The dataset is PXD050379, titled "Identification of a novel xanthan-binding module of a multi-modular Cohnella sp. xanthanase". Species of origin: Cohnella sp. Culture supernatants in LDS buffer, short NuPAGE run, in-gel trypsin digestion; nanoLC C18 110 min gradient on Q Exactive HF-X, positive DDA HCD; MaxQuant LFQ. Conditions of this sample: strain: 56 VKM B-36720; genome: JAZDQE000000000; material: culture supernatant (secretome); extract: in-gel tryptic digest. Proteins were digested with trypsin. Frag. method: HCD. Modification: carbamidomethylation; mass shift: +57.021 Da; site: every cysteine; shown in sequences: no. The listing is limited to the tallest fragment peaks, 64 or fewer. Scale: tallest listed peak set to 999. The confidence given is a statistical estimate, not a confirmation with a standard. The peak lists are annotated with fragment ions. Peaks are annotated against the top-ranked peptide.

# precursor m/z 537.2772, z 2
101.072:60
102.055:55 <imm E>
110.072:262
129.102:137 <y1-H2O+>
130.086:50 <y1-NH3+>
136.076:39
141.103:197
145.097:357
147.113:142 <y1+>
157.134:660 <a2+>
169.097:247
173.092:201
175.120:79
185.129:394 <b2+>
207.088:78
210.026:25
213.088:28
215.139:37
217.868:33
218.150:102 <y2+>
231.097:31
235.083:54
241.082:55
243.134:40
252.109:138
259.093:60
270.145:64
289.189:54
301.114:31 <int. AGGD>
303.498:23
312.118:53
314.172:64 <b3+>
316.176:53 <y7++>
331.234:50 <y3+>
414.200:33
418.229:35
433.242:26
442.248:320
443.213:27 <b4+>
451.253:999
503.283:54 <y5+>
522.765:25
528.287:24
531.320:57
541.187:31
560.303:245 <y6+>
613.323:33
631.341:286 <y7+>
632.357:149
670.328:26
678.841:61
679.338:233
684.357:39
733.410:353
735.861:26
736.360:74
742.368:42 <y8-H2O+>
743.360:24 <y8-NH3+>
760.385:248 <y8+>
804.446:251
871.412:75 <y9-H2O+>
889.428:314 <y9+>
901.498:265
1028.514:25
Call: ALEEAGGDIAK
Match confidence: 99%
Modifications: none | Molecular formula: C45H76N12O18 | Error: -0.2 ppm | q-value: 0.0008 | Protein: Elongation factor Ts (tsf, A0ABT6TH80) | Neutral mass: 1072.540 Da | Residues the ladder does not order: A1-L2, G7-D8